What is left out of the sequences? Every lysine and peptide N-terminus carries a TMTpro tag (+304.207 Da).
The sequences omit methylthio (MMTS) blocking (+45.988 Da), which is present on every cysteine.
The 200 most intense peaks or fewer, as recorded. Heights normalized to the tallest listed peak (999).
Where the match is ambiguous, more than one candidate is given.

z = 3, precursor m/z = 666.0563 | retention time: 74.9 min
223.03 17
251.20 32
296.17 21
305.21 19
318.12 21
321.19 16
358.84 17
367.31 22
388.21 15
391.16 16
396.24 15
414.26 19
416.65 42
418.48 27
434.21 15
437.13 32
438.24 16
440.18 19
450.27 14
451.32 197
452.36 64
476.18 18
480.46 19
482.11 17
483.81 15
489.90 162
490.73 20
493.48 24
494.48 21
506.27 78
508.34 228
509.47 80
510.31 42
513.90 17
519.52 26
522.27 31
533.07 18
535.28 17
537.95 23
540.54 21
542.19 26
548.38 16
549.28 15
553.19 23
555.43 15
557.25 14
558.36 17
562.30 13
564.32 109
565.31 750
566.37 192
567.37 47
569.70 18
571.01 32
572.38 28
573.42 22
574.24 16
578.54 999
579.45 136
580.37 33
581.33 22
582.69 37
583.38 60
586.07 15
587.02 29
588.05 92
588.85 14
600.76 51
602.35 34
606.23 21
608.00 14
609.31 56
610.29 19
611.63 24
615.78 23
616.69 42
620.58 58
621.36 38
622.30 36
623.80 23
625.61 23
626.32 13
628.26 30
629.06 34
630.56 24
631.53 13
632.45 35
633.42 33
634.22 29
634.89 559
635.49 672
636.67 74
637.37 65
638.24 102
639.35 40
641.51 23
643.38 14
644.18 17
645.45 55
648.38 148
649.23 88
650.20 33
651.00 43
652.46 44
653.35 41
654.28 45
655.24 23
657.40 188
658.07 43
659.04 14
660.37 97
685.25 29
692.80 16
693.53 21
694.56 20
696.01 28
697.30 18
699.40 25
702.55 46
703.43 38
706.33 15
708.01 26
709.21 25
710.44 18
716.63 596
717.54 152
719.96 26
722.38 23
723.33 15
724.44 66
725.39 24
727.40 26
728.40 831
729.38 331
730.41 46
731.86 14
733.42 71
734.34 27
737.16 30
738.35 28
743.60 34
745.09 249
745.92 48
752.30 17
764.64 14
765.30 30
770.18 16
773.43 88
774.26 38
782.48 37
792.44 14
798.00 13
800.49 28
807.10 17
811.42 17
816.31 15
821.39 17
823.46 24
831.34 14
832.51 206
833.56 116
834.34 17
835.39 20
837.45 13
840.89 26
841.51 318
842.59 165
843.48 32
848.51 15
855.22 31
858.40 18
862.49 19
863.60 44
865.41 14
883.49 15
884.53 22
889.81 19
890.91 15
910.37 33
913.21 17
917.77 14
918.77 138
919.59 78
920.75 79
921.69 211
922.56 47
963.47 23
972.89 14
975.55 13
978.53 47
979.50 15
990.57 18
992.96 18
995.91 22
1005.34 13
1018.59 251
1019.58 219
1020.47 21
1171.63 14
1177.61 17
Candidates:
* EVSLVWHLYGGK, 99%
Modified residues: only the fixed ones; Matched intensity: 50%; Species: Homo sapiens; Measured neutral mass: 1995.147 Da; Stretches of unproven order: E1-L4
Labelled peaks: 578.54 -> b7 2+, 728.40 -> y4, 565.31 -> y3, 716.63 -> b9 2+, 634.89 -> b8 2+, 729.38 -> y4 13C, 841.51 -> y5, 1018.59 -> b6, 745.09 -> b10 2+, 508.34 -> y2, 832.51 -> b5, 451.32 -> y1, 566.37 -> y3 13C, 842.59 -> y5 13C, 489.90 -> y6 2+, 833.56 -> b5 13C, 660.37 -> precursor-H2O 3+, 509.47 -> y2 13C, 733.42 -> b4, 452.36 -> y1 13C, 978.53 -> y6, 602.35 -> b3-H2O, 734.34 -> b4 13C, 979.50 -> y6 13C

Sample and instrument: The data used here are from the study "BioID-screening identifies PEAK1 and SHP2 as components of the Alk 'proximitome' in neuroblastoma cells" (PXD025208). Taxonomy: Homo sapiens. Recorded for this sample: strain: neuroblastoma cell line expressing inducible ALK-BirA*; material: cells; extract: streptavidin pull-down of biotinylated proteins. Digestion of the proteins employed trypsin. The measurements used Orbitrap Fusion Lumos as the mass spectrometer and CID for fragmentation. Fragment masses are of low resolution, good to about 0.5 m/z.